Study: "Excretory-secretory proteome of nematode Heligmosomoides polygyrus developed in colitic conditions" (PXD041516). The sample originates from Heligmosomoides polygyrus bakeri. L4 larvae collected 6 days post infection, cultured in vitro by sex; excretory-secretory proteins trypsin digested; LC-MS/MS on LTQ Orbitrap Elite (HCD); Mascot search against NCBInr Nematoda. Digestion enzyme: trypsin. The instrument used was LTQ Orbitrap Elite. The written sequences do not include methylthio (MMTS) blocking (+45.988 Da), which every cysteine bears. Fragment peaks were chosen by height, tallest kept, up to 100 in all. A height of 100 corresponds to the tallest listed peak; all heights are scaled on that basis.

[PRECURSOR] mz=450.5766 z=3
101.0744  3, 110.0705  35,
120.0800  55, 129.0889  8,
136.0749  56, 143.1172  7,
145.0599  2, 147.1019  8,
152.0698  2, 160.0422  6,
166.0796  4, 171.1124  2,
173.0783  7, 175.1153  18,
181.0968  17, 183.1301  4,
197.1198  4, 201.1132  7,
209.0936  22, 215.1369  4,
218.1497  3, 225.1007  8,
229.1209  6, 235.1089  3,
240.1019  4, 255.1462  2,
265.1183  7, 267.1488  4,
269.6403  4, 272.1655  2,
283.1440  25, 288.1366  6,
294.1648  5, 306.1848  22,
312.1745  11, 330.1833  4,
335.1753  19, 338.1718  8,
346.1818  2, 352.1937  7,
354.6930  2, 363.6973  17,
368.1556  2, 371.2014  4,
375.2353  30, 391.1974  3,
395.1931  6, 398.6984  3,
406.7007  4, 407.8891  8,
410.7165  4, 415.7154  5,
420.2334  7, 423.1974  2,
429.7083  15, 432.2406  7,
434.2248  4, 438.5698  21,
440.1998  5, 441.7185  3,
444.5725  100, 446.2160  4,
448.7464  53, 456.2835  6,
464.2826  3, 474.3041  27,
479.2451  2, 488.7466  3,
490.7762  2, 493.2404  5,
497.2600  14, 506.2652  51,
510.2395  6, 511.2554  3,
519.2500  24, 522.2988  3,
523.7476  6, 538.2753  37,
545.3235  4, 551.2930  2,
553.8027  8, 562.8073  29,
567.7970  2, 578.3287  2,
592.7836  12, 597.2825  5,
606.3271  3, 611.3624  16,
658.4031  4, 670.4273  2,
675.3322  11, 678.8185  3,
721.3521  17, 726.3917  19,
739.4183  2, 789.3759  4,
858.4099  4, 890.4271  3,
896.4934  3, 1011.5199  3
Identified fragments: y3 +SIR at 375.2353, y4 +V at 474.3041, y5 +H at 611.3624, y5^2 at 306.1848, y6 +D at 726.3917, y6^2 at 363.6973, y8 +GI at 896.4934, y8^2 at 448.7464, y9 +D at 1011.5199, y9^2 at 506.2652, y10^2 +L at 562.8073, y11^3 +P at 407.8891, b5 at 511.2554, y6-18^2 at 354.6930, y9-18^2 at 497.2600, y10-18^2 at 553.8027, b2-17 at 209.0936, b5-18 at 493.2404, b6-18 at 606.3271, b7-18 at 721.3521, b8-18 at 858.4099, b8-18^2 at 429.7083, b9-18^2 at 479.2451, prec-18^3 at 444.5725, int GI-28 at 143.1172, int GI at 171.1124, int GIDH at 423.1974, immonium H at 110.0705
Candidates:
1. QPLDGIDHVSIR (confidence 99%)
Calculated monoisotopic mass: 1348.7099 Da
Error: -1.4 ppm
Share of listed intensity explained: 48%
Neutral mass: 1348.708 Da
Order not shown by the fragments: S10-R12